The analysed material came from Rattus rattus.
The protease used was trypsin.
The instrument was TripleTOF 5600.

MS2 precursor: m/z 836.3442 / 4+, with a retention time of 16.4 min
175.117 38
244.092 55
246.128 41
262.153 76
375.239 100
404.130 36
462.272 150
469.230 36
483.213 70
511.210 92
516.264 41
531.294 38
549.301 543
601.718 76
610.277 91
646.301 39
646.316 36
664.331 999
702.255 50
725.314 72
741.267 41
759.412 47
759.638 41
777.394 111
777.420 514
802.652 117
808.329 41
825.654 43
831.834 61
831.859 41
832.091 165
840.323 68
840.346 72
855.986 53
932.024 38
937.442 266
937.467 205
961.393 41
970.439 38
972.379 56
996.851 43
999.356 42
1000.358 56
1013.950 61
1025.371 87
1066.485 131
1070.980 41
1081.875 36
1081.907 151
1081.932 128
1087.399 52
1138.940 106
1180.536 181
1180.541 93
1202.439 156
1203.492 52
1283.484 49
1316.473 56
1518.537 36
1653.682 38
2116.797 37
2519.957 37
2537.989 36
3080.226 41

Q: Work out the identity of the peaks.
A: 664.331 y6, 549.301 y5, 777.420 y7, 937.442 y8, 1180.536 y10, 832.091 p-NH3 4+, 1202.439 b10, 1081.907 b19 2+, 462.272 y4, 1066.485 y9, 802.652 b21 3+, 1138.940 b20 2+, 375.239 y3, 511.210 b4, 610.277 b5, 1025.371 b18 2+, 262.153 y2, 601.718 b10 2+, 725.314 b6, 483.213 a4, 840.323 b7, 831.834 p-H2O 4+, 1013.950 y18 2+, 1000.358 b8, 1316.473 b11, 972.379 a8, 855.986 b22 3+, 1087.399 b9, 702.255 b12 2+, 1283.484 b22 2+, 759.412 y7-H2O, 996.851 b17 2+, 759.638 b20 3+, 1070.980 y19 2+, 531.294 y5-H2O, 175.117 y1, 932.024 b24 3+, 970.439 y17 2+, 469.230 y8 2+, 646.316 y6-H2O, 1518.537 b13

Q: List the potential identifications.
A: {"VC[+57.0215]NHVDDC[+57.0215]SDNSDEKGC[+57.0215]GINEC[+57.0215]LDSSISR": "near certain"}

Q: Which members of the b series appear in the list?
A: b4, b5, b6, b7, b8, b9, b10, b11, b12, b13, b17, b18, b19, b20, b21, b22 and b24.

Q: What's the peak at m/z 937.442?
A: mz=937.442; ion=y8; description=the last 8 residues (CLDSSISR), charge 1+